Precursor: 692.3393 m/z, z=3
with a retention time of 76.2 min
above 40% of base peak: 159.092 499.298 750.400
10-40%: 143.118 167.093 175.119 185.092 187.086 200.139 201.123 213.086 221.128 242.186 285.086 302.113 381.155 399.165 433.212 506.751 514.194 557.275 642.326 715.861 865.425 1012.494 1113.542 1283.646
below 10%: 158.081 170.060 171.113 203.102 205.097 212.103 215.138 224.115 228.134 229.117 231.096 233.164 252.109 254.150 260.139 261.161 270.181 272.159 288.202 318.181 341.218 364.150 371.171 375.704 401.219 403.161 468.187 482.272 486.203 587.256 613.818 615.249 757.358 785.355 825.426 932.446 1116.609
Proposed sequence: ETWDLFGITFDGH[Carbamidomethyl]PNLR
Confidence in the match: 75%
Neutral mass: 2073.996 Da
Assigned peaks: 175.119 y1 | 288.202 y2 | 499.298 y4 | 750.400 y6 | 375.704 y6^2 | 865.425 y7 | 433.212 y7^2 | 1012.494 y8 | 506.751 y8^2 | 1113.542 y9 | 557.275 y9^2 | 613.818 y10^2 | 1283.646 y11 | 642.326 y11^2 | 715.861 y12^2 | 231.096 b2 | 482.272 y4-NH3 | 213.086 b2-H2O | 399.165 b3-H2O | 514.194 b4-H2O | 203.102 a2 | 143.118 internal-GI-CO | 171.113 internal-GI | 200.139 internal-NL-CO | 201.123 internal-DL-CO | 205.097 internal-FG | 212.103 internal-PN | 215.138 internal-IT | 224.115 internal-GH[Carbamidomethyl]-CO | 228.134 internal-NL | 229.117 internal-DL | 233.164 internal-LF-CO | 252.109 internal-GH[Carbamidomethyl] | 254.150 internal-GIT-H2O | 261.161 internal-LF | 272.159 internal-GIT | 302.113 internal-WD | 318.181 internal-LFG | 364.150 internal-TFD | 403.161 internal-TWD | 159.092 Imm-W

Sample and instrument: This sample is of Escherichia coli origin. Enzyme used for proteolysis: trypsin. The measurements used Q Exactive as the mass spectrometer and HCD for fragmentation.